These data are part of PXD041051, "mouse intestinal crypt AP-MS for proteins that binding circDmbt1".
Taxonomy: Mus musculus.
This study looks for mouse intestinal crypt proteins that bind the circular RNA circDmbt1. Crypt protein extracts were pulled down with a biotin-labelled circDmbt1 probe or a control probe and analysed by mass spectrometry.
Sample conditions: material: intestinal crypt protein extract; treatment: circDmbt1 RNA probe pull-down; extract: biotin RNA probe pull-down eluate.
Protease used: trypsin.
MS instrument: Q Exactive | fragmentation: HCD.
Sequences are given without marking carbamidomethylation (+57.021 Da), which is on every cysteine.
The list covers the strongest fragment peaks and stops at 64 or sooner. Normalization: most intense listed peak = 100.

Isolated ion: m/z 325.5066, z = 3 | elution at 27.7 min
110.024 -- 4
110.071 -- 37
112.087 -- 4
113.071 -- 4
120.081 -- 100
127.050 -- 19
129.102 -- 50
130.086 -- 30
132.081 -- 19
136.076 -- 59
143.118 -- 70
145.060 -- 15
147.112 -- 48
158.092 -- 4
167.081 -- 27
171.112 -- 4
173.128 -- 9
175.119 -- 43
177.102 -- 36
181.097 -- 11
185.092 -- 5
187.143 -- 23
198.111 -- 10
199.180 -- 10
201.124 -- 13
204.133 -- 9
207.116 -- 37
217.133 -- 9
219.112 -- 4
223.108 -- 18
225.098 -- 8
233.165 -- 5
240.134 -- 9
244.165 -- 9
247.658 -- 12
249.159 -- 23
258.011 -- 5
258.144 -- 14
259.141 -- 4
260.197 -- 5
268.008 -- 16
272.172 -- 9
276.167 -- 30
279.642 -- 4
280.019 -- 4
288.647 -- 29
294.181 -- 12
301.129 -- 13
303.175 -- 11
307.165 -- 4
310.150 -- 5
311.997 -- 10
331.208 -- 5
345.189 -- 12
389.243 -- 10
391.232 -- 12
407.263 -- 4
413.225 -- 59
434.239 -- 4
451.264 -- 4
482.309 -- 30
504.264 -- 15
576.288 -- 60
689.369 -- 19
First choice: DGLLYHTR (confident, 99%)
Modified residues: none | Chemical formula: C43H67N13O13 | Backbone bonds with an ion: 5 of 7 | Protein: Cadherin-17 (Cdh17, Q9R100) | Species: Mus musculus | Residues the ladder does not order: D1-L3
Peaks accounted for:
110.07,imm H
112.09,imm R-NH3
136.08,imm Y
145.06,a2
158.09,y1-NH3
175.12,y1
198.11,y3-H2O^2
207.12,y3^2
258.14,a3
259.14,y2-NH3
276.17,y2
279.64,y4-H2O^2
288.65,y4^2
345.19,y5^2
413.23,y3
576.29,y4
689.37,y5